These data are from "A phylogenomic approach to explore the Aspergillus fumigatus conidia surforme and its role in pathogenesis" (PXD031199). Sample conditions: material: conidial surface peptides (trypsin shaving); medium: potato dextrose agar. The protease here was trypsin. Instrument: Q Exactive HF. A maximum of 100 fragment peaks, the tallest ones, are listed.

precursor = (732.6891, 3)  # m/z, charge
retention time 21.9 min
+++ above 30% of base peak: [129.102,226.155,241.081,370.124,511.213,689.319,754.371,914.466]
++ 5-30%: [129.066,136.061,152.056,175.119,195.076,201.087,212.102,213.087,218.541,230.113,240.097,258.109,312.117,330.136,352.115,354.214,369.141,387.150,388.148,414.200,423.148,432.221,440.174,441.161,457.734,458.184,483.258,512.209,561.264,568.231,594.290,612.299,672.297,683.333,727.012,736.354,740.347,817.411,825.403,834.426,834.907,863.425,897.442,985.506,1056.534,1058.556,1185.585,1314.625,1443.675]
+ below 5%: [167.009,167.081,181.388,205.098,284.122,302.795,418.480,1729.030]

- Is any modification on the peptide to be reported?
  None.

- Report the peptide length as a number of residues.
  19 residues long.

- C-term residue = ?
  Arginine, symbol R.

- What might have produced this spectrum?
  QEEAAPKQEEAAPKQEQER
Conf.: near certain

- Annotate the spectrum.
  914.466: y7
226.155: int(PK)
370.124: b3-NH3
241.081: b2-NH3
511.213: b5-H2O
754.371: b7
689.319: y5
985.506: y8
175.119: y1
441.161: b4-NH3
440.174: b4-H2O
240.097: b2-H2O
258.109: b2
369.141: b3-H2O
1056.534: y9
817.411: y6
230.113: a2
561.264: y4
683.333: int(PKQEEA)
201.087: int(EA)
354.214: int(PKQ)
387.150: b3
612.299: int(PKQEE)
1185.585: y10
432.221: y3
834.426: y14^2+
672.297: y5-NH3
483.258: int(PKQE)
1314.625: y11
457.734: y7^2+
825.403: y14-H2O^2+
458.184: b4
897.442: y7-NH3
736.354: b7-H2O
727.012: p-NH3^3+

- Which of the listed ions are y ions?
  y1, y3, y4, y5, y6, y7, y8, y9, y10, y11 and y14.

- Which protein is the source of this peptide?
  Uncharacterized protein (CNMCM8927_000433, A0AAN5YUL4, Aspergillus lentulus), residues 223 to 241 (shared; other genes: 1).

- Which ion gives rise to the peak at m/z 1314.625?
  At m/z 1314.625 the ion is y11, which denotes the last 11 residues (EEAAPKQEQER), charge 1+.

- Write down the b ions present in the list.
  b2, b3, b4 and b7.